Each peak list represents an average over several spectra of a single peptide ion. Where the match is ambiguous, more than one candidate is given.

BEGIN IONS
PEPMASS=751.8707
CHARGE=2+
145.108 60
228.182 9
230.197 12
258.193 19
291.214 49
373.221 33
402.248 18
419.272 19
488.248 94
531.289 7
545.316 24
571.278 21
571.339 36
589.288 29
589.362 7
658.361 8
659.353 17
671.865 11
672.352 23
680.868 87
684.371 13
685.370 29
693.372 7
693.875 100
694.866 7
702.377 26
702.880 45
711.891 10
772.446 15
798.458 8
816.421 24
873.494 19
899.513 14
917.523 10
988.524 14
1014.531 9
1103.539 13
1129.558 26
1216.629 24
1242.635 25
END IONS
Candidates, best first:
1. [iTRAQ4plex]-IDDTLNTS[Phospho]QK[iTRAQ4plex] (0.70)
2. [iTRAQ4plex]-IDDTLNT[Phospho]SQK[iTRAQ4plex] (0.30)
Same sequence; the site is what is uncertain.
What each peak is (best match): tag ion at 145.108, a1 at 230.197, b1 at 258.193, y1 at 291.214, b2 at 373.221, y2-NH3 at 402.248, y2 at 419.272, b3 at 488.248, b4-H2O at 571.278, b5-H2O at 684.371, b5 at 702.377, prec-H3PO4²⁺ at 702.880, b6 at 816.421, y7-H3PO4 at 917.523

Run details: Organism of origin: Plasmodium falciparum. Fragmentation: HCD.